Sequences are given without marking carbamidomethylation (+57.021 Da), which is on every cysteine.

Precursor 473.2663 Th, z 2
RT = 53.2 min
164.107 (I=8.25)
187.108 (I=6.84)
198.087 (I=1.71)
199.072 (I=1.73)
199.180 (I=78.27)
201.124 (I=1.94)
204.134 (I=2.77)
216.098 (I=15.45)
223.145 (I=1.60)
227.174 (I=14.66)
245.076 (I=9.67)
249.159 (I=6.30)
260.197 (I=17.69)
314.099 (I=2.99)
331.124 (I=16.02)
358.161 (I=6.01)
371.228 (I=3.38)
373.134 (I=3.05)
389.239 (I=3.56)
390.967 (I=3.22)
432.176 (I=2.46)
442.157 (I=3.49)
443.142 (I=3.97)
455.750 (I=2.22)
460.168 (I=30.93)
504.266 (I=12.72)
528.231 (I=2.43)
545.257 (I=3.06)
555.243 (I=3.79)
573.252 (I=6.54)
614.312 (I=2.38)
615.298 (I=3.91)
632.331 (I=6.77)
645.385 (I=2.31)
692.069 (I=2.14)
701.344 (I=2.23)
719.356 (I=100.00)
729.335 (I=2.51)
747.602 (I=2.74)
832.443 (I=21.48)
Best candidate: LLSQDEIK, 99%
PTMs: none
Share of listed intensity explained: 82%
Backbone bonds with an ion: 5 of 7
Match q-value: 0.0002
Precursor neutral mass: 944.518 Da
Residues the ladder does not order: S3-Q4, I7-K8
Annotation:
164.107 (I=8.25) = ?
187.108 (I=6.84) = ?
198.087 (I=1.71) = internal-SQ-H2O
199.072 (I=1.73) = ?
199.180 (I=78.27) = a2
201.124 (I=1.94) = internal-LS
204.134 (I=2.77) = ?
216.098 (I=15.45) = internal-SQ
223.145 (I=1.60) = ?
227.174 (I=14.66) = b2
245.076 (I=9.67) = internal-DE
249.159 (I=6.30) = ?
260.197 (I=17.69) = y2
314.099 (I=2.99) = ?
331.124 (I=16.02) = internal-SQD
358.161 (I=6.01) = internal-DEI
371.228 (I=3.38) = y3-H2O
373.134 (I=3.05) = internal-QDE
389.239 (I=3.56) = y3
390.967 (I=3.22) = ?
432.176 (I=2.46) = ?
442.157 (I=3.49) = ?
443.142 (I=3.97) = ?
455.750 (I=2.22) = ?
460.168 (I=30.93) = internal-SQDE
504.266 (I=12.72) = y4
528.231 (I=2.43) = ?
545.257 (I=3.06) = ?
555.243 (I=3.79) = ?
573.252 (I=6.54) = ?
614.312 (I=2.38) = y5-H2O
615.298 (I=3.91) = y5-NH3
632.331 (I=6.77) = ?
645.385 (I=2.31) = ?
692.069 (I=2.14) = ?
701.344 (I=2.23) = y6-H2O
719.356 (I=100.00) = y6
729.335 (I=2.51) = ?
747.602 (I=2.74) = ?
832.443 (I=21.48) = y7

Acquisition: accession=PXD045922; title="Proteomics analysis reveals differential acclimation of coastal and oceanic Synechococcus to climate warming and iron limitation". The proteins were cleaved with trypsin. Run on Q Exactive.